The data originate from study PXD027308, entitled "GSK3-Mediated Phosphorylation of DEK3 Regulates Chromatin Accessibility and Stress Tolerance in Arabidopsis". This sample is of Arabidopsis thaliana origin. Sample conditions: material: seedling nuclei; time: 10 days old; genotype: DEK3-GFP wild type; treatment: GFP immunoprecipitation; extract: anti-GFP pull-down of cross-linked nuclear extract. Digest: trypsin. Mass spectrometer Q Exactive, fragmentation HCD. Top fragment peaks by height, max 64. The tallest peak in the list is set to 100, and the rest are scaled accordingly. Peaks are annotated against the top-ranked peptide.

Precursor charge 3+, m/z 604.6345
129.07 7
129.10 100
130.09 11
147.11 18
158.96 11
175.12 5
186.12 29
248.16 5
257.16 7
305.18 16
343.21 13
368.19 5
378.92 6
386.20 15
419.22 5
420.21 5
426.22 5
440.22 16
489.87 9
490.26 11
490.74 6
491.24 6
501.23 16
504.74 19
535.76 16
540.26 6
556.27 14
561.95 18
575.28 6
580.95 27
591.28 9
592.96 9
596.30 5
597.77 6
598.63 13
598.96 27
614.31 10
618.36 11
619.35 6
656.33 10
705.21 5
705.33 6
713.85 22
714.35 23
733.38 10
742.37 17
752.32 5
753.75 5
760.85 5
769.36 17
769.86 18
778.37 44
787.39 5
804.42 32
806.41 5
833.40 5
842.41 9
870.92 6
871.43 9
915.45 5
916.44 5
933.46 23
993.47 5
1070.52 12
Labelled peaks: y1 +K 147.11, y2 +T 248.16, y3 +G 305.18, y4 +N 419.22, y5 +A 490.26, y6 +K 618.36, y7 +D 733.38, y8 +A 804.42, y9 +E 933.46, y10 +H 1070.52, y10(2+) 535.76, y12(2+) +IQ 656.33, y13(2+) +D 713.85, y14(2+) +E 778.37, y15(2+) +K 842.41, y15(3+) 561.95, y16(2+) +G 870.92, y16(3+) 580.95, b2 +AG 129.07, b3 +K 257.16, b4 +E 386.20, b5 +D 501.23, b6 +I 614.31, b7 +Q 742.37, b8(2+) +H 440.22, b9(2+) +E 504.74, b10(2+) +A 540.26, b11(2+) +D 597.77, b16(2+) 833.40, y1-H2O 129.10, y1-NH3 130.09, y8-NH3 787.39, y9-H2O 915.45, y9-NH3 916.44, y11-NH3(2+) 591.28, y13-NH3(2+) 705.33, y14-H2O(2+) 769.36, y14-NH3(2+) 769.86, b4-H2O 368.19, b6-H2O 596.30, prec-H2O(3+) 598.63, prec-NH3(3+) 598.96, int GK 186.12, y13(2+)+i 714.35, y16(2+)+i 871.43
Assignment: AGKEDIQHEADKANGTK
Est. probability: 99%
Elemental formula: C74H122N24O29; Mass error: +0.4 ppm; Cleavages seen: 16 of 16; Observed mass: 1810.882 Da; Order not shown by the fragments: none